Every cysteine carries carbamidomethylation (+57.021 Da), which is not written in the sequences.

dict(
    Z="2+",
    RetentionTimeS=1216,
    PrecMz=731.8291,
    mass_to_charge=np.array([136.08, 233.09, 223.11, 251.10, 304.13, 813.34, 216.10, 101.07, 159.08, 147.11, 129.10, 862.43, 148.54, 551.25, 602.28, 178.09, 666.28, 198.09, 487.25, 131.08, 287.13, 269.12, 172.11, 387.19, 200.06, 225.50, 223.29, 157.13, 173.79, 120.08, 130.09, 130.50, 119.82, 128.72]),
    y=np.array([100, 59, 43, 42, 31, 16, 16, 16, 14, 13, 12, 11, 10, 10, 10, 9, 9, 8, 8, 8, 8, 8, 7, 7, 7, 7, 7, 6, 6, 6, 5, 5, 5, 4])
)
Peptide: YSASQLFDM[+15.9949]QEK
Reliability: probable
Modifications: oxidation on M9 | Intensity explained: 86% | Bond coverage: 5 of 11 | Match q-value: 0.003 | Protein: Replication timing regulatory factor 1 S homeolog (rif1.S, I6N3H5) | Residues: 2291-2302 | Residues the ladder does not order: Y1-S2, A3-L6, M9-E11
Assignments: 136.08 [immonium Y] | 233.09 [b2-H2O] | 223.11 [a2] | 251.10 [b2] | 304.13 [b3-H2O] | 813.34 [y6] | 216.10 [internal-SQ] | 101.07 [immonium Q] | 159.08 [internal-SA] | 147.11 [y1] | 129.10 [y1-H2O] | 862.43 [y7-CH4SO] | 551.25 [y4] | 602.28 [y5-CH4SO] | 666.28 [y5] | 198.09 [internal-SQ-H2O] | 487.25 [y4-CH4SO] | 131.08 [internal-SA-CO] | 287.13 [internal-ASQ] | 269.12 [internal-ASQ-H2O] | 387.19 [y3-NH3] | 120.08 [immonium F] | 130.09 [y1-NH3]

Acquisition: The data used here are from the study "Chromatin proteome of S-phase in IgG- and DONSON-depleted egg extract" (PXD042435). The analysed material came from Xenopus laevis. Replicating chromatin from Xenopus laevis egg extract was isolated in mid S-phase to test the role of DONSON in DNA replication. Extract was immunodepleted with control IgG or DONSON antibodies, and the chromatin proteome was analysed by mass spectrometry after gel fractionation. Sample details: material: egg extract replicating chromatin; fraction: band 03. The sample was digested using trypsin. The data come from Orbitrap Fusion Lumos.